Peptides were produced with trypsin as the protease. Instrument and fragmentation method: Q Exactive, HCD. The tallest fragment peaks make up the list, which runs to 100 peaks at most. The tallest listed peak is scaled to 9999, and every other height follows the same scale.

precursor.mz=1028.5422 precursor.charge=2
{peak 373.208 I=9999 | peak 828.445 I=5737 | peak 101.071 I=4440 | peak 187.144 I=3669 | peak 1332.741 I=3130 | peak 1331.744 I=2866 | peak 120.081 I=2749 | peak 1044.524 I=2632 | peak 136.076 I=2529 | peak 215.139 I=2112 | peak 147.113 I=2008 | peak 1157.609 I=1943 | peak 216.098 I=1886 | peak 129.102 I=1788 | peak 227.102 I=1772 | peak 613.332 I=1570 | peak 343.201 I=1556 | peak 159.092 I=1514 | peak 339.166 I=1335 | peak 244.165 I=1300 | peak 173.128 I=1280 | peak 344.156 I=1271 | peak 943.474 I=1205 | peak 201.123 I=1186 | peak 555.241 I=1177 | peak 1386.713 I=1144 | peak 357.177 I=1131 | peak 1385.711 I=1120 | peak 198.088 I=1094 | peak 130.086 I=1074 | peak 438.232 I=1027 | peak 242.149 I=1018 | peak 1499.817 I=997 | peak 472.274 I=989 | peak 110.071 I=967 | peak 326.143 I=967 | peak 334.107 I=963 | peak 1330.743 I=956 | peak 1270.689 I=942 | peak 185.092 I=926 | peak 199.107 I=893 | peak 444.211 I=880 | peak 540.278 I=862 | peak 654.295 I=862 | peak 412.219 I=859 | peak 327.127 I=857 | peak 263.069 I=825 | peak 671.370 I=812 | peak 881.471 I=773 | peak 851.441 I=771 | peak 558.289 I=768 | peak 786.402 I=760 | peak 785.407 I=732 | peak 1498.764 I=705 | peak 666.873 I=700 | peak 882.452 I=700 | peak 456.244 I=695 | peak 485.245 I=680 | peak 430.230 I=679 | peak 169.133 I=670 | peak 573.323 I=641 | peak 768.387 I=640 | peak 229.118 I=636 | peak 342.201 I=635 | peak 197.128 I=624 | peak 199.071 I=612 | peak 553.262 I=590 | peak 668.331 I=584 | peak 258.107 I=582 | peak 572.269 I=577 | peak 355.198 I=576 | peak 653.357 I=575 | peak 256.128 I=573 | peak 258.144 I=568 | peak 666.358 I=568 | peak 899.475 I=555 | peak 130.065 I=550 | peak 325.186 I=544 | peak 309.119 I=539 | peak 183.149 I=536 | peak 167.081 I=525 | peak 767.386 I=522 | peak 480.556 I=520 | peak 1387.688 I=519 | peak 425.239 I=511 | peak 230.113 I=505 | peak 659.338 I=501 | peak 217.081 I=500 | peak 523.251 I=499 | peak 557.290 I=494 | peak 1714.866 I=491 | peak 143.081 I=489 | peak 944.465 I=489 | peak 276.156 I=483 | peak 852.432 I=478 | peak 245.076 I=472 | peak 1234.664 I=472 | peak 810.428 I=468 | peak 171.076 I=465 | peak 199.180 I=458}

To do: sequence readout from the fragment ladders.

Precursor m/z = 1028.5422, charge = 2+, neutral mass = 2055.070 Da.

We read the y series from the C-terminus, starting from water plus a proton (19.018):
y1 147.113: +128.095 = K
y2 276.156: +129.043 = E
y3 373.208: +97.052 = P
y4 472.274: +99.066 = V
y5 573.323: +101.049 = T
y 828.445: +255.122 = a gap, left open
y 943.474: +115.029 = D
y 1044.524: +101.050 = T
y 1157.609: +113.085 = L/I
y 1270.689: +113.080 = L/I
y 1385.711: +115.022 = D
Last y ion to MH+: 670.37 = a gap, left open

We read the b series from the N-terminus, starting from a proton (1.007):
b2 215.139: +214.132 = a mass that would fit L/I + T
b3 343.201: +128.062 = Q
b4 430.230: +87.029 = S
b5 558.289: +128.059 = Q
b6 671.370: +113.081 = L/I
b7 786.402: +115.032 = D
b8 899.475: +113.073 = L/I

That gives {214.132}QSQLDLLTD{255.122}TVPEK; these steps do not settle the rest. L = Leu or Ile.

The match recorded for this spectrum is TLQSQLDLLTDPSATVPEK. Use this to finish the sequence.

Gap 214.132 -> TL (214.132)
Gap 255.122 -> PSA (255.122)
Its calculated mass is 2055.074 Da, and the precursor gives 2055.070.

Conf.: 0.99
Peak identities: 101.07 -> immonium Q | 129.10 -> y1-H2O | 130.09 -> y1-NH3 | 147.11 -> y1 | 167.08 -> internal PS-H2O | 173.13 -> internal TV-CO | 185.09 -> internal PS | 187.14 -> a2 | 197.13 -> b2-H2O | 198.09 -> internal QS-H2O | 199.07 -> internal TD-H2O | 199.11 -> internal PE-CO | 201.12 -> internal TV | 215.14 -> b2 | 216.10 -> internal QS | 217.08 -> internal TD | 227.10 -> internal PE | 229.12 -> internal LD | 242.15 -> internal LQ | 256.13 -> internal PSA | 258.14 -> y2-H2O | 276.16 -> y2 | 325.19 -> b3-H2O | 326.14 -> internal QSQ-H2O | 342.20 -> internal LDL | 343.20 -> b3 | 344.16 -> internal QSQ | 355.20 -> y3-H2O | 357.18 -> internal QLD | 373.21 -> y3 | 412.22 -> b4-H2O | 430.23 -> b4 | 444.21 -> internal SQLD | 456.24 -> internal PSATV | 472.27 -> y4 | 540.28 -> b5-H2O | 558.29 -> b5 | 573.32 -> y5 | 653.36 -> b6-H2O | 671.37 -> b6 | 768.39 -> b7-H2O | 786.40 -> b7 | 810.43 -> y8-H2O | 828.45 -> y8 | 881.47 -> b8-H2O | 882.45 -> b8-NH3 | 899.48 -> b8 | 943.47 -> y9 | 1044.52 -> y10 | 1157.61 -> y11 | 1270.69 -> y12 | 1385.71 -> y13 | 1386.71 -> y13 13C